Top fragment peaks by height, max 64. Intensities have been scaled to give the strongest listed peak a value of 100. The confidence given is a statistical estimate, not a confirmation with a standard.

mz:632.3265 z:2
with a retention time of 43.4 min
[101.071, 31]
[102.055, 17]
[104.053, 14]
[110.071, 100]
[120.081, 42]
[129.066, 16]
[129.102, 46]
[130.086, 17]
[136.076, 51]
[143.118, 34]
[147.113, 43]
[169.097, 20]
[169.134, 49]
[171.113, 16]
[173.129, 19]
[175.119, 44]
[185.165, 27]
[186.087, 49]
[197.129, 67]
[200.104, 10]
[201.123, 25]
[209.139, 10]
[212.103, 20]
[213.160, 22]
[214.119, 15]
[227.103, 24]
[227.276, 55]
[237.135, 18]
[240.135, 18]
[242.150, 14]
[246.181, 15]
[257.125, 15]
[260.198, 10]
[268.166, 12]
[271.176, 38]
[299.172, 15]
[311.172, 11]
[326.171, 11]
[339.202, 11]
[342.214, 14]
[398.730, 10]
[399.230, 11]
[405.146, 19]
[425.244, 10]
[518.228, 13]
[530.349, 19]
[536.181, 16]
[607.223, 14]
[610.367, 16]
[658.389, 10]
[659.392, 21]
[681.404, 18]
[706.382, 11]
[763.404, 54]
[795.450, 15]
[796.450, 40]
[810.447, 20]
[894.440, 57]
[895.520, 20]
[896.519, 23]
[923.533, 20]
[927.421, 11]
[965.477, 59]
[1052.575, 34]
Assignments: y1 at 147.113; y2 at 246.181; y6 at 706.382; y7 at 763.404; y8 at 894.440; y9 at 965.477; b2 at 129.066; b3 at 186.087; b4 at 299.172; y1-H2O at 129.102; y1-NH3 at 130.086; a2 at 101.071; a4 at 271.176; AGL internal at 242.150; GTMD internal at 405.146; immonium M at 104.053
Peptide: GAGLAMGTMDIVK
Confidence in the match: 99%
Mods: none | Theoretical neutral mass: 1262.6363 Da | Intensity explained: 31% | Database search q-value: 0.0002 | Termini: one end was not made by the enzyme

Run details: Proteins were proteolysed with trypsin. Fragmentation type: HCD.